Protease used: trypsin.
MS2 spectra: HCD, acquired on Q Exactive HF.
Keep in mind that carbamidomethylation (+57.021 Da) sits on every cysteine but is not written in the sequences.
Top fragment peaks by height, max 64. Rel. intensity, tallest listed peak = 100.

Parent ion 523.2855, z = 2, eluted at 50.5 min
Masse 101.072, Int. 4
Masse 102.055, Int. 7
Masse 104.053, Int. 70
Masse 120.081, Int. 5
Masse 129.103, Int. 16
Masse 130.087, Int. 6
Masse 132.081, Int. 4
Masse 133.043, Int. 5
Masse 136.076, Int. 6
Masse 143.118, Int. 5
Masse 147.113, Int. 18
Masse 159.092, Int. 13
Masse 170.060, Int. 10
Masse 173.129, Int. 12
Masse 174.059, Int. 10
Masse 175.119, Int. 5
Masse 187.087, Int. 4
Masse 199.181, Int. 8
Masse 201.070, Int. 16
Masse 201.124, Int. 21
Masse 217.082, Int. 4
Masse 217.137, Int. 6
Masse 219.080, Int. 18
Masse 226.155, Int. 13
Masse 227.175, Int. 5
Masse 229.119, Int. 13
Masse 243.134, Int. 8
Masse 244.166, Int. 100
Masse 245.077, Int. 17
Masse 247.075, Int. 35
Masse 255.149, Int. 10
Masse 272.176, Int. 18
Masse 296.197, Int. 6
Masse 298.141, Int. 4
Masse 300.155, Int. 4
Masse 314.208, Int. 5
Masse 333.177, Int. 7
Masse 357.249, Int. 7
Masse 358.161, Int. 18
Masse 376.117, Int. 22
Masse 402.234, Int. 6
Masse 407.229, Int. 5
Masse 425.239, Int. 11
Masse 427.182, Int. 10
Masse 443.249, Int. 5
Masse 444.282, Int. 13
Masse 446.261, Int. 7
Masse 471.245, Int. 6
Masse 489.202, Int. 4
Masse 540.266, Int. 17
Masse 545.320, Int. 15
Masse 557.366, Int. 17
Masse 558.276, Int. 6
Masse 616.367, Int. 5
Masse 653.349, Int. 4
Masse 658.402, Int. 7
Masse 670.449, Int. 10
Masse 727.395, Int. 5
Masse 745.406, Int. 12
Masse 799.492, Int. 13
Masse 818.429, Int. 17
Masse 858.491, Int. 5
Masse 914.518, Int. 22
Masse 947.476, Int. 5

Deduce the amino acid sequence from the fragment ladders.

The precursor at m/z 523.2855, charge 2+, has a neutral mass of 1044.556 Da.

Series: y; read from: C-terminus; start: water plus a proton (19.018):
y1 147.113: +128.095 = K
y2 244.166: +97.053 = P
y3 357.249: +113.083 = L/I
y4 444.282: +87.033 = S
y5 557.366: +113.084 = L/I
y6 670.449: +113.083 = L/I
y7 799.492: +129.043 = E
y8 914.518: +115.026 = D
Beyond the last y ion, up to the whole peptide (MH+): 131.05 = M

b series, reading in from the N-terminus, initial value a proton (1.007):
b2 247.075: +246.068 = a gap that fits D + M (order open)
b3 376.117: +129.042 = E
b4 489.202: +113.085 = L/I

The matched sequence, MDELLSIPK, has a theoretical mass of 1044.553 Da. Telling L from I takes more than these masses.

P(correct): 99%
Fragment ions: y2 244.166, immonium M 104.053, b2 247.075, y8 914.518, b3 376.117, LS internal 201.124, DEL internal 358.161, y1 147.113, a2 219.080, DE internal 245.077, y5 557.366, y1-H2O 129.103, y7 799.492, y4 444.282, y2-H2O 226.155, LS-CO internal 173.129, y6 670.449, LL-CO internal 199.181, EL internal 243.134, y3 357.249, immonium E 102.055, DELL internal 471.245, LLS-H2O internal 296.197, y1-NH3 130.087, ELLS internal 443.249, LLS internal 314.208, LL internal 227.175, b4 489.202, DE-CO internal 217.082